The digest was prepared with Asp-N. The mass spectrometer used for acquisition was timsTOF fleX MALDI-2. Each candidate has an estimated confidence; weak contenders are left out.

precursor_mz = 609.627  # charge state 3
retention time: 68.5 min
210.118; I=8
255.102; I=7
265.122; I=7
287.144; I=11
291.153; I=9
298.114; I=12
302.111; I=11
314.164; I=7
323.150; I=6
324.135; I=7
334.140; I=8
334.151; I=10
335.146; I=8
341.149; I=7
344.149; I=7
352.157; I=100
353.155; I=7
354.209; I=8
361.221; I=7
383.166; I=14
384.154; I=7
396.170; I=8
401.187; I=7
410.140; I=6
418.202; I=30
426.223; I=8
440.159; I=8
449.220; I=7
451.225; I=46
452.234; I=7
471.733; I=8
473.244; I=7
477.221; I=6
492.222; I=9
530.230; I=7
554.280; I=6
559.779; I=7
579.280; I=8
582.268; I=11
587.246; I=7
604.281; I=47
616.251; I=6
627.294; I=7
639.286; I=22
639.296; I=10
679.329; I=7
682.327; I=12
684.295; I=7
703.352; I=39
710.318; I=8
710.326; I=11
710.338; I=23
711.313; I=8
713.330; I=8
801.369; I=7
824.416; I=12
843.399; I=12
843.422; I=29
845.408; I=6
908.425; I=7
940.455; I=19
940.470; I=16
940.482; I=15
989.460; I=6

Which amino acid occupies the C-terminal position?
The residue is arginine (R).

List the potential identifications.
DVHVMGALPGM(+15.99)VWQDR
Chance of being right: 90%
Runners-up: DVHVMGALP(+15.99)GMVWQDR 5%
Localization is not certain.

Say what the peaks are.
- y3, 418.202
- y4, 604.281
- y5, 703.352
- b3, 352.157
- b4, 451.225
- b5, 582.268
- b6, 639.296
- b7, 710.326
- y4-NH3, 587.246
- y8-CH4SO, 940.455
- b3-H2O, 334.151
- a7, 682.327

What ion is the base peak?
Ion b3 is the peak at m/z 352.157: the first 3 residues (DVH), charge 1+.

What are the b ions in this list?
b3, b4, b5, b6 and b7.

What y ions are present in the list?
y3, y4 and y5.